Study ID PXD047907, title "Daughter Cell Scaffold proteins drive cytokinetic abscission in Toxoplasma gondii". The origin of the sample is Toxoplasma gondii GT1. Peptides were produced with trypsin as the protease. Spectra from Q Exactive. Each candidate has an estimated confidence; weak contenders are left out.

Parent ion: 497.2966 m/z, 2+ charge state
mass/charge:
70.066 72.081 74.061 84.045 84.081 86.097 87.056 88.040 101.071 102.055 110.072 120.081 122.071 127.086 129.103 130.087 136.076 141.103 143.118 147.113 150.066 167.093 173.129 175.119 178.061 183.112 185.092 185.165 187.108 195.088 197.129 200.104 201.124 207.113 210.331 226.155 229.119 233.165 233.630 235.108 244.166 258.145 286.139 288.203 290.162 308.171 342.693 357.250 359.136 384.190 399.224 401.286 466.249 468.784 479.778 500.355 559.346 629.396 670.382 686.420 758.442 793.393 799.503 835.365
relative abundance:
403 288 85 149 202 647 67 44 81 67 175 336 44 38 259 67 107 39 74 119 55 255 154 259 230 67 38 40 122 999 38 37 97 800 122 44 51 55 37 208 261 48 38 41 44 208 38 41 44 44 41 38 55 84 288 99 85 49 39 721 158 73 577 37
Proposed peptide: GHLGEVLLR
Reliability: tentative
Could also be: GHLGEVLIR (tentative)
The sequence fits with Ile and with Leu.
Precursor neutral mass: 992.579 Da
Fragment annotation, assuming the first: 195.088 is b2, 686.420 is y6, 86.097 is imm. L/I, 799.503 is y7, 72.081 is imm. V, 175.119 is y1, 167.093 is a2, 308.171 is b3, 110.072 is imm. H, 84.045 is imm. E-H2O, 500.355 is y4, 201.124 is int(EV-CO), 468.784 is y8++, 102.055 is imm. E, 229.119 is int(EV), 629.396 is y5, 290.162 is b3-H2O, 288.203 is y2, 399.224 is int(LGEV), 286.139 is int(GEV), 401.286 is y3